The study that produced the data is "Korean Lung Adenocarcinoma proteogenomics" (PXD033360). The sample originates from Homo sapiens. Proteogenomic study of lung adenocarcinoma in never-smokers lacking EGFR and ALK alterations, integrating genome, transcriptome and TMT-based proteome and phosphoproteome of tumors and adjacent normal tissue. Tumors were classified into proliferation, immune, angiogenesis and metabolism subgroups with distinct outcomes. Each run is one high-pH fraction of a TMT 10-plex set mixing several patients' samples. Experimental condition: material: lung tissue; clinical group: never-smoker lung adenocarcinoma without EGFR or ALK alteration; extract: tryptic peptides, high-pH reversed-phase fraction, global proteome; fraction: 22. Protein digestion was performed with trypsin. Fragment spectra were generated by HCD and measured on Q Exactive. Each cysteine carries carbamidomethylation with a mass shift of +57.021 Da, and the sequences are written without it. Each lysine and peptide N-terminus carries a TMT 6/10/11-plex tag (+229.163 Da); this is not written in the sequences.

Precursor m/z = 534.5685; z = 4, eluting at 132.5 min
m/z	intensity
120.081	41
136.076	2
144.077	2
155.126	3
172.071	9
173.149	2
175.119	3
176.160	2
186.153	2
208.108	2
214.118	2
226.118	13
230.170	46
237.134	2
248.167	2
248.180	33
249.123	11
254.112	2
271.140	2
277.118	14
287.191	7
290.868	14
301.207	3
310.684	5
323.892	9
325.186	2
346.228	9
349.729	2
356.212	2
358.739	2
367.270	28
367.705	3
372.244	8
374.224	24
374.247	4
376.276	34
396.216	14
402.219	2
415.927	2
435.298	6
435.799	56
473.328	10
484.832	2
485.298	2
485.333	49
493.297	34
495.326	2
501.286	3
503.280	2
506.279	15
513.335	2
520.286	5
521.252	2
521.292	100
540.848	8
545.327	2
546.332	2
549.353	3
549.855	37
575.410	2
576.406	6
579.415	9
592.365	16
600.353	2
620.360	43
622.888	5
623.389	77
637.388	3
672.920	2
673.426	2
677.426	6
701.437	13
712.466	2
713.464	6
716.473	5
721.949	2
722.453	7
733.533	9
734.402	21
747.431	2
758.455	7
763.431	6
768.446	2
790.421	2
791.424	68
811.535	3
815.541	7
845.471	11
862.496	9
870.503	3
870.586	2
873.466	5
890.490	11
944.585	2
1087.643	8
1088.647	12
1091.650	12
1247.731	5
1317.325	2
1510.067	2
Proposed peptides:
1. GSFVNGVFEVHKK (near certain, 99%)
PTMs: only the fixed ones
Calculated monoisotopic mass: 2134.2507 Da
Precursor mass error: -2.7 ppm
Matched intensity: 74%
Bonds covered: 12 of 12
Source protein: Gamma-interferon-inducible protein 16 (IFI16, Q16666)
Taxon: Homo sapiens
Peak labels: 521.292 [b3], 623.389 [y6^2], 791.424 [b6], 435.799 [y3^2], 485.333 [y4^2], 230.170 [cleaved tag], 620.360 [b4], 120.081 [imm. F], 549.855 [y5^2], 376.276 [y1], 493.297 [a3], 367.270 [y2^2], 374.224 [b2], 734.402 [b5], 592.365 [a4], 277.118 [int(FE)], 290.868 [y3^3], 701.437 [y8^2], 249.123 [int(FE-CO)], 890.490 [b7], 733.533 [y2], 323.892 [y4^3], 172.071 [int(NG)], 862.496 [a7], 346.228 [a2], 540.848 [y5-H2O^2], 758.455 [y9^2], 287.191 [b1], 763.431 [a6], 873.466 [b7-NH3], 870.586 [y3], 356.212 [b2-H2O], 673.426 [y7^2 M+1], 503.280 [b3-H2O], 144.077 [int(NG-CO)], 415.927 [y6^3], 672.920 [y7^2], 495.326 [int(HK)], 214.118 [int(VN)], 271.140 [int(VNG)], 237.134 [int(VH)]